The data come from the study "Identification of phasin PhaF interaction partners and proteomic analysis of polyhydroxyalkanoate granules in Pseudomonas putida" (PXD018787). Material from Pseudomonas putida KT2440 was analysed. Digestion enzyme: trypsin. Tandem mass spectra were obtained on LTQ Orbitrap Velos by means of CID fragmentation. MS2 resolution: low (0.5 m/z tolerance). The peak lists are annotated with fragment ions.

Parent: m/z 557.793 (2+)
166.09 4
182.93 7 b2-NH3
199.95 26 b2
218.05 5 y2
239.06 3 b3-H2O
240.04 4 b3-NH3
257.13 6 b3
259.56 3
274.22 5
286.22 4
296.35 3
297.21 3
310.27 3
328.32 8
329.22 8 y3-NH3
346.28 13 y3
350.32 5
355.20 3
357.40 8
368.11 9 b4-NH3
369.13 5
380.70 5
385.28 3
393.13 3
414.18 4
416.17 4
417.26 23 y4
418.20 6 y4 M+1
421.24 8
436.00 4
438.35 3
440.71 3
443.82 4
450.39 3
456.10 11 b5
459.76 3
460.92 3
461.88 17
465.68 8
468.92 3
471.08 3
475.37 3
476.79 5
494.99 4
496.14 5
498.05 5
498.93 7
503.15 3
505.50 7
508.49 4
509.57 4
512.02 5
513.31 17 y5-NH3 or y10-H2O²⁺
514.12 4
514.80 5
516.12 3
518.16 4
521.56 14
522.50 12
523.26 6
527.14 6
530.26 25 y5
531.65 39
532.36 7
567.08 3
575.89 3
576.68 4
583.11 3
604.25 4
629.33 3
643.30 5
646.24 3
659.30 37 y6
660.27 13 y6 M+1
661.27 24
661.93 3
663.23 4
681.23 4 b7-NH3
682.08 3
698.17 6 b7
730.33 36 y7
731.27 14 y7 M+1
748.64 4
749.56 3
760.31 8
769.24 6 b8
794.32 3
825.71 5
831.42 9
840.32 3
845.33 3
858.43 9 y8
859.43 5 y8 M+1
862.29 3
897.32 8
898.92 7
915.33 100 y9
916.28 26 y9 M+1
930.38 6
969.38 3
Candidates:
1. AQGQAELAQAK (99%)
PTMs: none | Chemical formula: C46H79N15O17 | Monoisotopic mass: 1113.5778 Da | Cleavages seen: 8 of 10 | Measured neutral mass: 1113.571 Da